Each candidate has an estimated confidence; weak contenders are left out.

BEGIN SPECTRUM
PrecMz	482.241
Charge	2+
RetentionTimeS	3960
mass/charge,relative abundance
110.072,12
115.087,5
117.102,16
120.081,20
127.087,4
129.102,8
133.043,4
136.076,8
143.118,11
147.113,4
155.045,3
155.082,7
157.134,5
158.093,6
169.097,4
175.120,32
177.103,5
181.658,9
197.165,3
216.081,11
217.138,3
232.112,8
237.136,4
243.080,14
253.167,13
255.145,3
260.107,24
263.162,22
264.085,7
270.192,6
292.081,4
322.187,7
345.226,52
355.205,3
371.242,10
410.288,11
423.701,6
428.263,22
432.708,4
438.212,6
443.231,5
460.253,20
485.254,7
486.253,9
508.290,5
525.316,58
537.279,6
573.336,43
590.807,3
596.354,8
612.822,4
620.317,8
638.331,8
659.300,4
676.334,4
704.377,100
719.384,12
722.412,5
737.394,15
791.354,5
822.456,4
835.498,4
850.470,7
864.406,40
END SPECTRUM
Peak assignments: 133.043 -> imm C(cam), 158.093 -> y1-NH3, 175.120 -> y1, 232.112 -> a2, 260.107 -> b2, 264.085 -> int C(+57.02)M-CO, 270.192 -> y2-H2O, 292.081 -> int C(+57.02)M, 345.226 -> y3, 423.701 -> y7-H2O 2+, 432.708 -> y7 2+, 460.253 -> y4, 573.336 -> y5, 704.377 -> y6, 864.406 -> y7
Call: VC(+57.02)MIDGLR (almost certain, 99%)
Chemical formula: C39H70N12O12S2 | Bonds covered: 6 of 7 | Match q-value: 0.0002 | Species: Mycobacterium tuberculosis | Order taken from the database: G6-L7
Looks chimeric with: GSGVHVTVLAPGPVR (3+, m/z 482.61): 371.242 -> y3, 428.263 -> y4, 438.212 -> b5, 525.316 -> y5, 537.279 -> b6, 596.354 -> y6, 638.331 -> b7, 737.394 -> b8

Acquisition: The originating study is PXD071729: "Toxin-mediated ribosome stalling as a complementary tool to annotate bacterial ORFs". The sample was sourced from Mycobacterium tuberculosis H37Rv. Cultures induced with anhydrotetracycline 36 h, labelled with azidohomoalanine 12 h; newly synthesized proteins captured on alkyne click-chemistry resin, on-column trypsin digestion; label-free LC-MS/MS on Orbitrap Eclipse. Enzyme used for proteolysis: trypsin. Data acquired on Orbitrap Eclipse.